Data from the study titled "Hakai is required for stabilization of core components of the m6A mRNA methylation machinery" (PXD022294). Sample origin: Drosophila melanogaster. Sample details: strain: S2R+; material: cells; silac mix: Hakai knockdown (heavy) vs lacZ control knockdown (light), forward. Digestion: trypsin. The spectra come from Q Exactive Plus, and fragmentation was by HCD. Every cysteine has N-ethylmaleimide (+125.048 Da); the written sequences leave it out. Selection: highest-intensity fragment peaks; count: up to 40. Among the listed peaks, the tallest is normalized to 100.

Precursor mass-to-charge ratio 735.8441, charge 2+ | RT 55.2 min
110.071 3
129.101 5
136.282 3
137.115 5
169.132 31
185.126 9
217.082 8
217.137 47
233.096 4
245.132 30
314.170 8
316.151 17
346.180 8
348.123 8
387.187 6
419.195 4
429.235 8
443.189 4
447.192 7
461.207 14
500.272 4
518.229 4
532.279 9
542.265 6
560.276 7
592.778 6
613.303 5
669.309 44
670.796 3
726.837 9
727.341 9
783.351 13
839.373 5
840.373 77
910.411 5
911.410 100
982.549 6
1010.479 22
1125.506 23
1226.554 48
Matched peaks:
m/z 185.126: y1
m/z 314.170: y2
m/z 669.309: y5
m/z 783.351: y6
m/z 840.373: y7
m/z 911.410: y8
m/z 1010.479: y9
m/z 1125.506: y10
m/z 1226.554: y11
m/z 245.132: b2
m/z 346.180: b3
m/z 461.207: b4
m/z 560.276: b5
m/z 542.265: b5-H2O
m/z 613.303: b6-H2O
m/z 217.137: a2
m/z 532.279: a5
m/z 726.837: p-H2O++
m/z 217.082: int(TD)
m/z 233.096: int(MT)
m/z 316.151: int(TDV)
m/z 348.123: int(MTD)
m/z 387.187: int(TDVA)
m/z 447.192: int(MTDV)
m/z 727.341: p-H2O++ 13C
Peptide call: LMTDVAGNPEEER(+10.01)
Probability: 0.99
PTMs: a heavy SILAC label on R13 | Elemental formula: C53[13C]6H97N13[15N]4O24S | Mass error: +2.8 ppm | Explained intensity: 85% | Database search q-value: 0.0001 | Organism: Drosophila melanogaster | Precursor neutral mass: 1469.674 Da